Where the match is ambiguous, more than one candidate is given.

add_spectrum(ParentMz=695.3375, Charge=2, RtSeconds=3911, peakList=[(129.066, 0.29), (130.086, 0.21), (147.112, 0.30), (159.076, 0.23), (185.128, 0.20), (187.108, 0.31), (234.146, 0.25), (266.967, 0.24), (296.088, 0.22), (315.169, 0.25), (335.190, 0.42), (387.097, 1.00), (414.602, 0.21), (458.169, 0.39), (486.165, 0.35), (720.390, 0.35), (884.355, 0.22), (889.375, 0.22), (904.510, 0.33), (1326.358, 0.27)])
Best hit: (-17.03)-QC(+57.02)DVALNSAITSK [high, 99%]
Theoretical neutral mass: 1388.6606 Da
Precursor mass error: -0.1 ppm
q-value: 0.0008
Protein: Uncharacterized protein (KXV57_006215, A0A229W892)
Location: 42-54
Protein's organism: Aspergillus fumigatus
Residues the ladder does not order: Q1-D3, A5-L6, N7-I10
Annotation: y_1-NH3 at 130.086, y_1 at 147.112, int SA at 159.076, int AL at 185.128, y_2 at 234.146, int LNS at 315.169, y_3 at 335.190, b_3 at 387.097, a_4 at 458.169, b_4 at 486.165, y_7 at 720.390, y_9 at 904.510

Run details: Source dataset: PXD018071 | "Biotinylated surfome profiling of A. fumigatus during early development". The sample under study is from Aspergillus fumigatus CEA10. Peptides were generated by digestion with trypsin. Run on Q Exactive HF.